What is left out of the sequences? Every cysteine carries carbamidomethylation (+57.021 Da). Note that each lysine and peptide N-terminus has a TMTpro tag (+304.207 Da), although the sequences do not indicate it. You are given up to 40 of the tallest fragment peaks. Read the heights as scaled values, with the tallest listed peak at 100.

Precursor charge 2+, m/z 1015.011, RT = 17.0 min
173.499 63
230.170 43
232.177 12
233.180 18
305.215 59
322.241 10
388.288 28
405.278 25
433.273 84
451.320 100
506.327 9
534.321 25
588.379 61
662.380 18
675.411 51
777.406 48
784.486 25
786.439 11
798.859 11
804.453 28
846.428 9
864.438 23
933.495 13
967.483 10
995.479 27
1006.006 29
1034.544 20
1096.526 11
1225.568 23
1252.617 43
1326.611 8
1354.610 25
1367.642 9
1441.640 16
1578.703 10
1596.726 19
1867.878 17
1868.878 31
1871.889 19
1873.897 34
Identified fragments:
y(1)+ 451.32
y(2)+ 588.38
y(3)+ 675.41
y(4)+ 804.45
y(5)+ 933.50
y(6)+ 1034.54
y(8)+ 1252.62
y(9)+ 1367.64
b(1)+ 433.27
b(2)+ 534.32
b(3)+ 662.38
b(4)+ 777.41
b(5)+ 864.44
b(6)+ 995.48
b(7)+ 1096.53
b(8)+ 1225.57
b(9)+ 1354.61
b(10)+ 1441.64
b(11)+ 1578.70
y(4)-H2O+ 786.44
b(5)-H2O+ 846.43
a(1)+ 405.28
a(2)+ 506.33
a(6)+ 967.48
a(9)+ 1326.61
parent-H2O++ 1006.01
cleaved tag 305.22
Top hit: QTQDSMTEESHK
Posterior probability: 99%
Modifications: only the fixed ones; Explained intensity: 71%; Backbone bonds with an ion: 11 of 11; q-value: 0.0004; Protein: SPARC-like protein 1 (Sparcl1, P24054); Residues: 169-180; Species: Rattus norvegicus; Observed mass: 2028.007 Da; Order not shown by the fragments: none

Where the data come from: Source species: Rattus norvegicus. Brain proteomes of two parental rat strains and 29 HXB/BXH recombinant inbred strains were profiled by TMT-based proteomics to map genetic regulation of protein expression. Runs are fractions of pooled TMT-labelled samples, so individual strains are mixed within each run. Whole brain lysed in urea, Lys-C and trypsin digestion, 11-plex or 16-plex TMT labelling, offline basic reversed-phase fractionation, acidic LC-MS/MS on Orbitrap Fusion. Conditions of this sample: material: whole brain. Peptides were generated by digestion with trypsin. Instrument used: Orbitrap Fusion. Fragmentation used: HCD.